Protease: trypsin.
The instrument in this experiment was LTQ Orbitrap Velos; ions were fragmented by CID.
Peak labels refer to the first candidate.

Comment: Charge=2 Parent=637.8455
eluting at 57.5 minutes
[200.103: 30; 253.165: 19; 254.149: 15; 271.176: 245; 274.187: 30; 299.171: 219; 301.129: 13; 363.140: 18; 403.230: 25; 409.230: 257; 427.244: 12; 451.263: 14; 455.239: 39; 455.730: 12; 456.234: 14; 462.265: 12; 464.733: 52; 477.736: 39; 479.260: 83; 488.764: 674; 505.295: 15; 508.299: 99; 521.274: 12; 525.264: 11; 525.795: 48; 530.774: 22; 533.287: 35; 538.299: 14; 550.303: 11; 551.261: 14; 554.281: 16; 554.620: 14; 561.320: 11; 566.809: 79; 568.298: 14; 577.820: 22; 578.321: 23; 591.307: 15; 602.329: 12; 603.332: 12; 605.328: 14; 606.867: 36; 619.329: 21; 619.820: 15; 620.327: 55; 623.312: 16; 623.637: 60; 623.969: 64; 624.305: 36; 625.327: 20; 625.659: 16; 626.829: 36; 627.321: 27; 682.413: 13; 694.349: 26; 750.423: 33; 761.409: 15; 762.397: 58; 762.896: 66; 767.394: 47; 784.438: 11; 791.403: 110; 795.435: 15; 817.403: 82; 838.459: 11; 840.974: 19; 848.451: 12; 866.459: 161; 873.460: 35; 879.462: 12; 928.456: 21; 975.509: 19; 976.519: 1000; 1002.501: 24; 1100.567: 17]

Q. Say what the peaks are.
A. y3 +PHR 409.23, y4 +V 508.30, y6 +LQ[Deamidated] 750.42, y7 +E 879.46, y8 +P 976.52, y8++ 488.76, y9++ +V 538.30, y10++ +G 566.81, y11++ +A 602.33, b3 +AAG 200.10, b4 +V 299.17, b6 +PE 525.26, b8 +LQ[Deamidated] 767.39, b9 +V 866.46, b11 +PH 1100.57, b9-H2O 848.45, a4 271.18, internal GVP 254.15, internal PELQ[Deamidated]V 568.30

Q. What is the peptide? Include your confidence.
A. {"AAGVPELQ[Deamidated]VPHR": 0.95}

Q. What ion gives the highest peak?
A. m/z 976.519 is assigned as y8, that is, the last 8 residues (PELQVPHR), charge 1+.

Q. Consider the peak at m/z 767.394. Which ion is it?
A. For m/z 767.394, the assignment is b8: the first 8 residues (AAGVPELQ), charge 1+.

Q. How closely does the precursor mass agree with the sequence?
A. Theoretical m/z = 637.8462, thus error = -1.1 ppm.